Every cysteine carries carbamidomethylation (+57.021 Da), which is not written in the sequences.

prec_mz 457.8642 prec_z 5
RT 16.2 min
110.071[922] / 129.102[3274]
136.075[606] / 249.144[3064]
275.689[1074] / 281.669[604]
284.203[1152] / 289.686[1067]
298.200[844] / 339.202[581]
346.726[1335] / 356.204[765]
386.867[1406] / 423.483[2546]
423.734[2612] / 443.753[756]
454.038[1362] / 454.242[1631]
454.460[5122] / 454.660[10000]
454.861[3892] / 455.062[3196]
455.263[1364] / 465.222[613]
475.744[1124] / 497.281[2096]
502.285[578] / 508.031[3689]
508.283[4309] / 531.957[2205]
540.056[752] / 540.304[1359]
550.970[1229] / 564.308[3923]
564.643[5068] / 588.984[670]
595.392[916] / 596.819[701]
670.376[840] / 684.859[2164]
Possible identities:
  KKPQLPPKPAHLTQSHPPQR (0.90)
Mass error: -3.1 ppm | Share of listed intensity explained: 62% | Source protein: Xin actin-binding repeat-containing protein 1 (XIRP1, Q702N8) | Protein positions: 1322-1341 | Precursor neutral mass: 2284.285 Da
Explained peaks:
m/z 454.660: prec-NH3^5+ iso1
m/z 454.460: prec-NH3^5+
m/z 564.643: y15^3+ iso1
m/z 564.308: y15^3+
m/z 454.861: prec-NH3^5+ iso2
m/z 129.102: b2^2+
m/z 455.062: prec-NH3^5+ iso3
m/z 249.144: y4^2+
m/z 531.957: y14^3+
m/z 684.859: y12^2+
m/z 497.281: y4
m/z 346.726: b6^2+
m/z 475.744: y8^2+
m/z 289.686: b5-NH3^2+
m/z 110.071: imm. H
m/z 595.392: b5
m/z 298.200: b5^2+
m/z 339.202: internal-PQL

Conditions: The sample was sourced from Homo sapiens. Sample conditions: clinical group: histologically normal; time: fetal; material: heart; extract: SDS-PAGE gel protein fractionation; method: gel fractionation, LTQ Orbitrap Velos; fraction: 06. Cleavage enzyme: trypsin. The experiment used HCD for fragmentation.